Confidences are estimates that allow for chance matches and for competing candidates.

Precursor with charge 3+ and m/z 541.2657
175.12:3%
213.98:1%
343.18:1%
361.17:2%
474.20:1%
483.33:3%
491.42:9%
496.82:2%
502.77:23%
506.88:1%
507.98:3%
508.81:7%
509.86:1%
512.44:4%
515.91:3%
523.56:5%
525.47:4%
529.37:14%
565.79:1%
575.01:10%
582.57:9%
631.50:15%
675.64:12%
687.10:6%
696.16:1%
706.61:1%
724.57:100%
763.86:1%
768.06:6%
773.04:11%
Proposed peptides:
- SSGEIS(ph)PEREPLIK (prob. 0.99)
Mods: phosphorylation on S6 | Elemental formula: C66H113N18O27P | Calculated mass: 1620.7760 Da | Error: -0.5 ppm | Intensity explained: 68% | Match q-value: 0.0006
Annotated peaks:
* 175.12 = b2
* 361.17 = b4
* 491.42 = y8++
* 508.81 = parent-H3PO4+++
* 575.01 = y9++
* 582.57 = y10-H3PO4++
* 631.50 = y10++
* 675.64 = y12-H3PO4++
* 687.10 = y11-H2O++
* 724.57 = y12++
* 768.06 = y13++

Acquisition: Organism of origin: Arabidopsis thaliana. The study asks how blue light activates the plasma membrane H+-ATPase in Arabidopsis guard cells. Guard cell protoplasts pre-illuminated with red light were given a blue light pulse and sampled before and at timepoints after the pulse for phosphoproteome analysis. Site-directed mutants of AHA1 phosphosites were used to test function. The sample: material: guard cell protoplasts; extract: phosphopeptides (HAMMOC enrichment). Protease used: trypsin. The measurements were made on LTQ Orbitrap. Fragments were measured at unit resolution, so match them within 0.5 m/z.